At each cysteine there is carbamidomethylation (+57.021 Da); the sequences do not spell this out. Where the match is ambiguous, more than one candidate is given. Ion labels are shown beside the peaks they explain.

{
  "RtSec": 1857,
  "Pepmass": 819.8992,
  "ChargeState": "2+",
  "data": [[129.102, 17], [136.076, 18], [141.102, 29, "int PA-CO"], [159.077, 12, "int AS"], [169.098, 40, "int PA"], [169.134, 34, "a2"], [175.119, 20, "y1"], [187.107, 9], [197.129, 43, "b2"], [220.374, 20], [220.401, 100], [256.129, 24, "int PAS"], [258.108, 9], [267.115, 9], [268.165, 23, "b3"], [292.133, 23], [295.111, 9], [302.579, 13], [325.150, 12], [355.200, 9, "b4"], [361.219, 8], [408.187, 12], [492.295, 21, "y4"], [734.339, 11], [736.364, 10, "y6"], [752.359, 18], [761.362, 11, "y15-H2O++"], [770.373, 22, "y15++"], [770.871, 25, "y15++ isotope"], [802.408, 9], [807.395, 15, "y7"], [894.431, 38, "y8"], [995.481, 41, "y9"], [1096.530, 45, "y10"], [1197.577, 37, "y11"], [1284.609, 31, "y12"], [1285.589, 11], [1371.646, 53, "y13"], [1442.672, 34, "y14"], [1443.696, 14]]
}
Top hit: VPASSTTTSAS[Formyl]EGIFR (fairly confident)
Modifications: formylation on S11
Molecular formula: C69H111N19O27
Mass error: -3.6 ppm
Bonds covered: 12 of 15
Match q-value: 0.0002
Order not shown by the fragments: S11-E12, G13-F15

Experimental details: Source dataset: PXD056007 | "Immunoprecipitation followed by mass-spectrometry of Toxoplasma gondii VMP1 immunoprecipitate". The sample originates from Toxoplasma gondii RH. Experimental condition: strain: RH TIR1; material: tachyzoites grown in human foreskin fibroblasts; genotype: VMP1 auxin-inducible degron, HA-tagged; treatment: no auxin (IAA); time: 48 h post-infection; extract: anti-HA immunoprecipitate. The enzyme used for digestion was trypsin. Acquisition details: instrument Q Exactive HF, fragmentation HCD.